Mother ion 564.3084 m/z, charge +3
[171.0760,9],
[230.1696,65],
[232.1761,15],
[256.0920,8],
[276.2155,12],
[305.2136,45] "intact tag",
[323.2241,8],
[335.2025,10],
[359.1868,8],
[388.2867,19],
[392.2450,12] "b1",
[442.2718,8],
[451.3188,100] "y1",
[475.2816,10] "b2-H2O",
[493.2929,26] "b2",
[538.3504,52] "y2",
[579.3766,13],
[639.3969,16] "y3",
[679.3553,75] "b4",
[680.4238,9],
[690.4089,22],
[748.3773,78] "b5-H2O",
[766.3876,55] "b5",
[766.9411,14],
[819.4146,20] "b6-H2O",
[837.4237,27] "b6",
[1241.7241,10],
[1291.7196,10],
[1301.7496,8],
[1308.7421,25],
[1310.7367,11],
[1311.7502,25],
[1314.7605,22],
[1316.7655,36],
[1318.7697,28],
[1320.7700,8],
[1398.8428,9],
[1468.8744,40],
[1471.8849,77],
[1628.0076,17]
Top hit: (tmtpro)-STADSAAGSTSK(tmtpro) - very high, 99%
PTMs: a TMTpro tag on the N-terminus and a TMTpro tag on K12
Molecular formula: C57[13C]14H121N15[15N]4O27
Monoisotopic mass: 1689.9030 Da
Precursor mass error: +0.2 ppm
Intensity explained: 49%
Bond coverage: 8 of 11
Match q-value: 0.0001
Protein match: Girdin (Ccdc88a, Q5SNZ0)
Position in protein: 481-492
Order taken from the database: A3-D4, A7-S9

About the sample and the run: Origin (species): Mus musculus. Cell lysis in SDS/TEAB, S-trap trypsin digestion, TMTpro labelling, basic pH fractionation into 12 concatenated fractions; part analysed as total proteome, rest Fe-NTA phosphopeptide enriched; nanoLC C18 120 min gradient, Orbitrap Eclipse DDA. Sample conditions: material: chondrocytes; extract: total protein (unenriched); fraction: 11. Proteins were digested with trypsin.